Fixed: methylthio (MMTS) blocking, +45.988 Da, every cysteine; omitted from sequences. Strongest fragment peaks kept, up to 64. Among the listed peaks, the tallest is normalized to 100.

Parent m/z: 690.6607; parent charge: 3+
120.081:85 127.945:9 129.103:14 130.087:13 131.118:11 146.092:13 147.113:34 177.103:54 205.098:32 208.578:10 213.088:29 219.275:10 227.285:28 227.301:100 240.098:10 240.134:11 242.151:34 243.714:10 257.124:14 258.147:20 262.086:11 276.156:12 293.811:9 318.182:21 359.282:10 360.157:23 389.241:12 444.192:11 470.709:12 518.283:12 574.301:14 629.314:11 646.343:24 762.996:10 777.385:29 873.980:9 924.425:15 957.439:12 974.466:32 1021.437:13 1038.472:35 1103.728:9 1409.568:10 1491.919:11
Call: GFLQQPDFVNM(+15.99)MQEIQ(+0.98)K
Match confidence: probable, 95%
Other candidates: nothing close
Calculated monoisotopic mass: 2068.9598 Da
Observed mass: 2068.960 Da
Marked peaks:
120.081 85 imm. F
127.945 9 none
129.103 14 y1-18
130.087 13 y1-17
131.118 11 none
146.092 13 none
147.113 34 y1
177.103 54 a2
205.098 32 b2
208.578 10 none
213.088 29 PD internal
219.275 10 none
227.285 28 none
227.301 100 none
240.098 10 none
240.134 11 none
242.151 34 LQ internal
243.714 10 none
257.124 14 QQ internal
258.147 20 y2-18
262.086 11 NM(+15.99) internal
276.156 12 y2
293.811 9 none
318.182 21 b3
359.282 10 none
360.157 23 PDF internal
389.241 12 y3
444.192 11 none
470.709 12 none
518.283 12 y4
574.301 14 b5
629.314 11 y5-17
646.343 24 y5
762.996 10 none
777.385 29 y6
873.980 9 none
924.425 15 y7
957.439 12 none
974.466 32 y8-64
1021.437 13 y8-17
1038.472 35 y8
1103.728 9 none
1409.568 10 none
1491.919 11 none

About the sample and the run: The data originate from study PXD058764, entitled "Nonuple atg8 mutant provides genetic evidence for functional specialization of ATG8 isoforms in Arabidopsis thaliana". Sample origin: Arabidopsis thaliana. Conditions of this sample: strain: Col-0; material: seedlings, 7-day-old; extract: streptavidin pull-down of biotinylated proteins, on-bead trypsin digest. Digest: trypsin. Fragmentation was carried out by HCD, with Orbitrap Exploris 480 as the instrument.